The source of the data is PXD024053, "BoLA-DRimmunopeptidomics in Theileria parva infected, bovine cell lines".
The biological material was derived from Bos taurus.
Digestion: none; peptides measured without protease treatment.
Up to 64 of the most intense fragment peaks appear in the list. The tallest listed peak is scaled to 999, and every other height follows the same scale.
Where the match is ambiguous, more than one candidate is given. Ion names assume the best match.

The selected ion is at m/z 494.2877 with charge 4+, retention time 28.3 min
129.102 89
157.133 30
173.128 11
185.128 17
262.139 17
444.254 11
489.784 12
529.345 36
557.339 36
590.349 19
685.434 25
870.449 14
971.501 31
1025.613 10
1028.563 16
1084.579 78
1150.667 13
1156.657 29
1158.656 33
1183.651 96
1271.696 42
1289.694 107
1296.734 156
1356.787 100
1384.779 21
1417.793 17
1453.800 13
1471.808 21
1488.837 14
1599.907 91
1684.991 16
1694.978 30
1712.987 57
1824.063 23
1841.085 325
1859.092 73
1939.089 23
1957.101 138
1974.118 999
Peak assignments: {"y2 +KD": 262.139, "y5 +SKL": 590.349, "y10": 1158.656, "y11 +M": 1289.694, "y12 +K": 1417.793, "b4": 444.254, "b5 +L": 557.339, "b6 +K": 685.434, "b11": 1271.696, "b12 +I": 1384.779, "b13 +S": 1471.808, "b14 +K": 1599.907, "b15 +L": 1712.987, "b16 +K": 1841.085, "b13-H2O": 1453.800, "b15-H2O": 1694.978, "b16-NH3": 1824.063, "a2": 173.128, "a5": 529.345, "a12": 1356.787, "a15": 1684.991, "p-H2O++++": 489.784, "p": 1974.118}
First choice: SLRSLKMQRNGISKLKD
Estimated confidence: 99%
Other candidates: none in contention
PTMs: none | Formula: C83H152N28O25S | Theoretical neutral mass: 1973.1204 Da | Matched intensity: 71% | Backbone bonds with an ion: 10 of 16 | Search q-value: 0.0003 | Protein match: Leucine-rich repeats and immunoglobulin-like domains protein 2 (LRIG2, E1BIT3) | Residues: 252-268